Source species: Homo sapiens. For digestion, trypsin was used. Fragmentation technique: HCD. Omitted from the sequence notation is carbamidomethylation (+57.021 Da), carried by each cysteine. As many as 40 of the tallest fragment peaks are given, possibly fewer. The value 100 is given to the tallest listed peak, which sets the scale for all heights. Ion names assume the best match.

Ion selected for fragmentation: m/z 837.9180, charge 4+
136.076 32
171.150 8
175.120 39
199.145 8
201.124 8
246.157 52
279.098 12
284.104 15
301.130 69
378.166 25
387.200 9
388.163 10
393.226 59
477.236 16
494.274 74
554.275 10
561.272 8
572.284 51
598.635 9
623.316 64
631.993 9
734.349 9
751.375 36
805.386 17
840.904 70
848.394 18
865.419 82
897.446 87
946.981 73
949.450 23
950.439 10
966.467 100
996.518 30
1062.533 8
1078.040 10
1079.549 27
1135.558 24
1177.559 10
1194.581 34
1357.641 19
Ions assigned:
| m/z | ion |
|---|---|
| 136.076 | Imm-Y |
| 171.150 | internal VV-CO |
| 175.120 | y1 |
| 199.145 | internal VV |
| 201.124 | internal SL |
| 246.157 | y2 |
| 279.098 | internal YD |
| 301.130 | b2 |
| 378.166 | internal VYD |
| 388.163 | b3 |
| 393.226 | y3 |
| 477.236 | internal VVYD |
| 494.274 | y4 |
| 554.275 | b5-H2O |
| 572.284 | b5 |
| 598.635 | b16^3+ |
| 623.316 | y5 |
| 734.349 | y6-NH3 |
| 751.375 | y6 |
| 805.386 | b14^2+ |
| 840.904 | b15^2+ |
| 848.394 | y7-NH3 |
| 865.419 | y7 |
| 897.446 | b16^2+ |
| 946.981 | b17^2+ |
| 966.467 | y8 |
| 996.518 | b18^2+ |
| 1062.533 | y28^3+ |
| 1078.040 | b19^2+ |
| 1079.549 | y9 |
| 1135.558 | b20^2+ |
| 1177.559 | y10-NH3 |
| 1194.581 | y10 |
| 1357.641 | y11 |
Call: YHSLAPMYYRGAQAAIVVYDITNQETFAR (0.99)
Mods: none; Elemental formula: C152H226N40O44S; Monoisotopic mass: 3347.6397 Da; Mass error: +0.9 ppm; Explained intensity: 94%; Protein match: Ras-related protein Rab-5B (RAB5B, P61020); Location: 82-110; Species: Homo sapiens; Neutral mass: 3347.643 Da; Residues whose order the peaks leave open: L4-A5, P6-A14